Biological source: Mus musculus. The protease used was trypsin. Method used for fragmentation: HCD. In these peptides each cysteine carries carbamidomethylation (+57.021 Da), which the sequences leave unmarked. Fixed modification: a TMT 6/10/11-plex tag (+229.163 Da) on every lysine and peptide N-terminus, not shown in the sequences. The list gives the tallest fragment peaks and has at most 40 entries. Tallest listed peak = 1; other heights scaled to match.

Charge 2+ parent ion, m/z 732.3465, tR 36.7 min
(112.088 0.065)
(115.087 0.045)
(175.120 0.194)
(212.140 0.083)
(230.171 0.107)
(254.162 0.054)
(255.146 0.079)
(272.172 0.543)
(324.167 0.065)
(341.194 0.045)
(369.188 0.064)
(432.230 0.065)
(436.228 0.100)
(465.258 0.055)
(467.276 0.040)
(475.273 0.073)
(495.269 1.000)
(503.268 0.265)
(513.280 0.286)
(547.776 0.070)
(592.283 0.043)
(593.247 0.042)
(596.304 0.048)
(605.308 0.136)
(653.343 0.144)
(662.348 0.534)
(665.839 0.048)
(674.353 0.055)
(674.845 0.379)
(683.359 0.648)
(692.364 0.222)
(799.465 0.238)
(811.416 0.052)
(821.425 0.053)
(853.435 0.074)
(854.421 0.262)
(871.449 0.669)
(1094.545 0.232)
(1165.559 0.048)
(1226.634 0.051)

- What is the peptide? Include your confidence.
  GSEPRDPGS[Phospho]PR
How sure: 99%

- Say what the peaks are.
  495.269 → y(5)-H3PO4
871.449 → b(6)
683.359 → prec-H3PO4++
272.172 → y(2)
503.268 → b(3)
854.421 → b(6)-NH3
1094.545 → b(9)-H3PO4
175.120 → y(1)
230.171 → whole tag
436.228 → b(6)++
255.146 → y(2)-NH3
853.435 → b(6)-H2O
475.273 → a(3)
547.776 → b(9)-H3PO4++
112.088 → Imm-R-NH3
432.230 → y(8)-H3PO4++
369.188 → PRD internal
254.162 → y(2)-H2O
596.304 → b(10)-H3PO4++
341.194 → y(3)-H3PO4
593.247 → y(5)

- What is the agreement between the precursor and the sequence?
  Since the calculated m/z is 732.3457, the error works out to +1.1 ppm.